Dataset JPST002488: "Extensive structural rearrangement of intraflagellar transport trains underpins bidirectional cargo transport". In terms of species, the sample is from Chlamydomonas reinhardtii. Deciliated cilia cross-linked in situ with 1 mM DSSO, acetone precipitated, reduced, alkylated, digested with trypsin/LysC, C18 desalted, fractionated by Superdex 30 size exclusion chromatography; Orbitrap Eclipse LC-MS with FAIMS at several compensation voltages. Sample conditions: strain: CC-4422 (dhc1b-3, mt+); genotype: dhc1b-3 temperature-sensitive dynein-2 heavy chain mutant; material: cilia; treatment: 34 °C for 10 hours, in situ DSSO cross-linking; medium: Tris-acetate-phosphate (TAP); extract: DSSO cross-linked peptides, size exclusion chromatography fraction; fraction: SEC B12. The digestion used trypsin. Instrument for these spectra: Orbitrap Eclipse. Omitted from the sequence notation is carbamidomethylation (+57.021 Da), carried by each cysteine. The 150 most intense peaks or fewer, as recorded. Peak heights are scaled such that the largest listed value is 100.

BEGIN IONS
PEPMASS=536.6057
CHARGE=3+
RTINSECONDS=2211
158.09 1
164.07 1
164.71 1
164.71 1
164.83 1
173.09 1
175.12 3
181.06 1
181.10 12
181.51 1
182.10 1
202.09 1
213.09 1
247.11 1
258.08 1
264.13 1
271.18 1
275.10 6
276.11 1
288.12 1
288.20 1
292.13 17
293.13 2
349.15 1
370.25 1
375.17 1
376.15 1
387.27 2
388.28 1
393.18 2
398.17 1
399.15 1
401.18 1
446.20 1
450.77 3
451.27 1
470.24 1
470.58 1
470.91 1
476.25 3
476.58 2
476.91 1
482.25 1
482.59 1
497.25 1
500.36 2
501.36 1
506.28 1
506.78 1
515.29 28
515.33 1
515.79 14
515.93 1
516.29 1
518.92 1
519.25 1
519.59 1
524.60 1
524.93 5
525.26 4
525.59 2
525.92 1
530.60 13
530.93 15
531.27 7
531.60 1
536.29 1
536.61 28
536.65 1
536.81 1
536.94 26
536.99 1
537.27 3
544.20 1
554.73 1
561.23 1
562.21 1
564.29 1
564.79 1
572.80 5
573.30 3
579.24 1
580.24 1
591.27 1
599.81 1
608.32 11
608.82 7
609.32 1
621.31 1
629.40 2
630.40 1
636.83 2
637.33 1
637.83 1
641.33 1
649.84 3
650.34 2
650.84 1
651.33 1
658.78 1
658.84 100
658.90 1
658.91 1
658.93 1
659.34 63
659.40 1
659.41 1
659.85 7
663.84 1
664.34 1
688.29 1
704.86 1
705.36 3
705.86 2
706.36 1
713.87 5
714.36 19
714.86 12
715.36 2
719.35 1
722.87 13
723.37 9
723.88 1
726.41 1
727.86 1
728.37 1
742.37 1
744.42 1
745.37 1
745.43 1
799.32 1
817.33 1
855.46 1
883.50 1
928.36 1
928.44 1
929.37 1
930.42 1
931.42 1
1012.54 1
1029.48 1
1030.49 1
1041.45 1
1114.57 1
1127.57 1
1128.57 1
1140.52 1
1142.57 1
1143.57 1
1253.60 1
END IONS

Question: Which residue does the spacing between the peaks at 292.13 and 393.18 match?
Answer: Difference 101.05, in line with threonine (T) (residue mass 101.05).

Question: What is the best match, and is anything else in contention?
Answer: YQTADERDEIVLR
Confidence: 99%

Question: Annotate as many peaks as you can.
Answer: 175.12 y1, 288.20 y2, 387.27 y3, 500.36 y4, 629.40 y5, 744.42 y6, 450.77 y7++, 515.29 y8++, 572.80 y9++, 608.32 y10++, 658.84 y11++, 722.87 y12++, 482.25 y12+++, 292.13 b2, 393.18 b3, 579.24 b5, 554.73 b9++, 158.09 y1-NH3, 271.18 y2-NH3, 370.25 y3-NH3, 726.41 y6-H2O, 883.50 y7-NH3, 1012.54 y8-NH3, 506.28 y8-H2O++, 1127.57 y9-NH3, 564.29 y9-NH3++, 599.81 y10-NH3++, 649.84 y11-H2O++, 713.87 y12-H2O++, 714.36 y12-NH3++, 275.10 b2-NH3, 375.17 b3-H2O, 376.15 b3-NH3, 446.20 b4-H2O, 561.23 b5-H2O, 562.21 b5-NH3, 264.13 a2, 530.60 precursor-H2O+++, 530.93 precursor-NH3+++, 536.61 precursor+++, 173.09 int TA, 288.12 int TAD, 401.18 int DER, 276.11 b2-NH3 iso1, 293.13 b2 iso1, 388.28 y3 iso1, 451.27 y7++ iso1, 482.59 y12+++ iso1, 501.36 y4 iso1, 506.78 y8-H2O++ iso1, 515.79 y8++ iso1, 516.29 y8++ iso2, 531.27 precursor-NH3+++ iso1, 531.60 precursor-NH3+++ iso2, 536.94 precursor+++ iso1, 537.27 precursor+++ iso2, 564.79 y9-NH3++ iso1, 573.30 y9++ iso1, 580.24 b5 iso1, 608.82 y10++ iso1, 609.32 y10++ iso2, 630.40 y5 iso1, 650.34 y11-H2O++ iso1, 650.84 y11-H2O++ iso2, 651.33 y11-H2O++ iso3, 714.86 y12-NH3++ iso1, 715.36 y12-NH3++ iso2, 723.37 y12++ iso1, 723.88 y12++ iso2, 745.43 y6 iso1, 1128.57 y9-NH3 iso1